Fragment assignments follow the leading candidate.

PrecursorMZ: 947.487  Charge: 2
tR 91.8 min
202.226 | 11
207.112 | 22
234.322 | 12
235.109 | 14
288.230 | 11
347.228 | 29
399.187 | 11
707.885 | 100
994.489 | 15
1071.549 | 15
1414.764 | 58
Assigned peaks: y2 +K(+72.02)K = 347.228, y8 = 994.489, y12 = 1414.764, y12^2 = 707.885, b2 +SF = 235.109, a2 = 207.112
ID: SFSSAPPLILTC(+57.02)SADK(+72.02)K (very low)
Measured neutral mass: 1892.959 Da

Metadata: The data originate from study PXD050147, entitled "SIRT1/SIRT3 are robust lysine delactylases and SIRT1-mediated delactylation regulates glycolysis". The sample is from Homo sapiens. Sample conditions: strain: HepG2; material: cells; health: hepatoblastoma; genotype: SIRT1 knockout; extract: lysine lactylation peptide enrichment (pan anti-Kla). Protease for the digest: trypsin. Instrument = Q Exactive HF; fragmentation = HCD.